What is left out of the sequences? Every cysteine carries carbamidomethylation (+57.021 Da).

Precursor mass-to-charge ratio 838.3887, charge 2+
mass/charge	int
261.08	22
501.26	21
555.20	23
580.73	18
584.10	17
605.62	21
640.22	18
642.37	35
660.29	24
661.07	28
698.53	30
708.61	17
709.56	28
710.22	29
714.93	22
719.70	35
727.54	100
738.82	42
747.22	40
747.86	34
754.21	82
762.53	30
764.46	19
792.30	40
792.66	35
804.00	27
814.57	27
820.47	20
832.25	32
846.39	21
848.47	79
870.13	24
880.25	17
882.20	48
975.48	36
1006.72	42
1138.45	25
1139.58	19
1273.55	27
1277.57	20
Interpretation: GTERPFTGEYYNNK (fairly high, 90%)
Modified residues: none | Chemical formula: C74H106N20O25 | Calculated monoisotopic mass: 1674.7638 Da | Mass error: -0.6 ppm | Explained intensity: 15% | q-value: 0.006 | Species: Trichodesmium erythraeum | Observed mass: 1674.763 Da | Order not fixed by the main ion series: G1-G8, Y11-N12, N13-K14
Explained peaks: [(975.48, "b9"), (1273.55, "a11"), (1138.45, "b10"), (660.29, "a6"), (261.08, "y2"), (846.39, "b8"), (1139.58, "b10 isotope"), (708.61, "b12^2")]

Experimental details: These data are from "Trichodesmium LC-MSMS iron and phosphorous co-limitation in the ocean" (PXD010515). This one is from Trichodesmium erythraeum IMS101. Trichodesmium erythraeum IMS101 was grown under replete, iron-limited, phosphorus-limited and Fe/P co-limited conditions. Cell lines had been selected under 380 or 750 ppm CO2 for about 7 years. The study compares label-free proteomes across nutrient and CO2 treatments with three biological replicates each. The proteins were cleaved with trypsin. Spectra were acquired on Orbitrap Fusion. Fragments were measured at unit resolution, so match them within 0.5 m/z.